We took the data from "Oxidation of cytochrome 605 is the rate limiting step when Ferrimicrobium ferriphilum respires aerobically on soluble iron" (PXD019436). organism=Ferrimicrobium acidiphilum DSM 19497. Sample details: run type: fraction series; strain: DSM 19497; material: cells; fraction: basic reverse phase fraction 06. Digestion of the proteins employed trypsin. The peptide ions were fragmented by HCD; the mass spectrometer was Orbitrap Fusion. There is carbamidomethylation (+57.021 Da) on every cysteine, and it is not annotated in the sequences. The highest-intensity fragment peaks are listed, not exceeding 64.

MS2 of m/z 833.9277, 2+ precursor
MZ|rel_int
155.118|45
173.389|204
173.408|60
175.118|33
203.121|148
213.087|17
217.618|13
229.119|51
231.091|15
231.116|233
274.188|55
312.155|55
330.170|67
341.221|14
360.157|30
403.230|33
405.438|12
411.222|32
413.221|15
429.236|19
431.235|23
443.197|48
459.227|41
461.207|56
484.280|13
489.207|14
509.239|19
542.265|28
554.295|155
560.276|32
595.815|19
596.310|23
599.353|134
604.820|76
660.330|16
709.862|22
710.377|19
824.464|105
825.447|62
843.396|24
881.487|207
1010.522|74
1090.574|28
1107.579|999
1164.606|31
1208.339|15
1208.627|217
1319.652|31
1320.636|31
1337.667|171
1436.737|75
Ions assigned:
ion	m/z
y1	175.118
a2	203.121
int VE	229.119
b2	231.116
y2	274.188
int MVE	360.157
y3	403.230
a4	431.235
b4	459.227
int MVET	461.207
int PEGPQ	509.239
b5-H2O	542.265
y10++	554.295
b5	560.276
y11-H2O++	595.815
y11-NH3++	596.310
y5	599.353
y11++	604.820
y12-H2O++	660.330
y13-H2O++	709.862
y6-NH3	710.377
y7	824.464
b8	843.396
y8	881.487
y9	1010.522
y10	1107.579
y11	1208.627
y12-H2O	1319.652
y12-NH3	1320.636
y12	1337.667
y13	1436.737
Best match: VMVETPEGPQPVEVR
How sure: very high
Other contenders: none found
Modified residues: none; Chemical formula: C72H119N19O24S; Calculated monoisotopic mass: 1665.8396 Da; Error: +0.7 ppm; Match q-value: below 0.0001; Precursor neutral mass: 1665.841 Da; Termini: one end was not made by the enzyme; Order not shown by the fragments: V1-M2, P9-Q10, P11-V12